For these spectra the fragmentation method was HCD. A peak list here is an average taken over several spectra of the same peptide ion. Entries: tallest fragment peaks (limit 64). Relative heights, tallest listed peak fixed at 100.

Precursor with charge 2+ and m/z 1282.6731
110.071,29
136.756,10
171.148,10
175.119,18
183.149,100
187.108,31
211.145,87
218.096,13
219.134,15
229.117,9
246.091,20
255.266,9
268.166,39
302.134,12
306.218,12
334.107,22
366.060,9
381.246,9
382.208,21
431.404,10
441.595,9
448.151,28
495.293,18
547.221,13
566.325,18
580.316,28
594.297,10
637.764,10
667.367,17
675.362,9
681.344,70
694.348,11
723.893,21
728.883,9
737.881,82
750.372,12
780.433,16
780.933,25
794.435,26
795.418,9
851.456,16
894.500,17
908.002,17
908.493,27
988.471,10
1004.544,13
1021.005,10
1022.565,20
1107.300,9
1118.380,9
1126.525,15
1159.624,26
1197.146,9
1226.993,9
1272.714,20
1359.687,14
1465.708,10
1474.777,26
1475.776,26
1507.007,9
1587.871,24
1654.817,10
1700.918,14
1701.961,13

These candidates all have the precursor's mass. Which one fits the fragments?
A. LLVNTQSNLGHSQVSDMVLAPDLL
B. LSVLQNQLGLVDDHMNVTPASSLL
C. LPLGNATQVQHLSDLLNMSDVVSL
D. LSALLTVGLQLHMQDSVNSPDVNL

C. Tally of matched b and y ions: 0 for A, 0 for B, 19 for C and 1 for D.

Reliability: confident, 99%
Fragment ions: 110.071 -> immonium H | 183.149 -> a_2 | 187.108 -> int. VS | 211.145 -> b_2 | 218.096 -> int. NM-CO | 219.134 -> y_2 | 229.117 -> int. DL | 246.091 -> int. NM | 268.166 -> int. PLG | 302.134 -> int. SDV | 306.218 -> b_3-H2O | 334.107 -> int. MSD | 381.246 -> b_4 | 382.208 -> int. PLGN | 448.151 -> int. NMSD | 495.293 -> b_5 | 566.325 -> b_6 | 667.367 -> b_7 | 728.883 -> b_14-H2O^2 | 737.881 -> b_14^2 | 750.372 -> y_7 | 794.435 -> b_15^2 | 795.418 -> b_8 | 894.500 -> b_9 | 908.002 -> b_17^2 | 908.493 -> b_17^2+i | 1004.544 -> b_10-H2O | 1022.565 -> b_10 | 1159.624 -> b_11 | 1272.714 -> b_12 | 1359.687 -> b_13 | 1474.777 -> b_14 | 1475.776 -> b_14+i | 1587.871 -> b_15 | 1700.918 -> b_16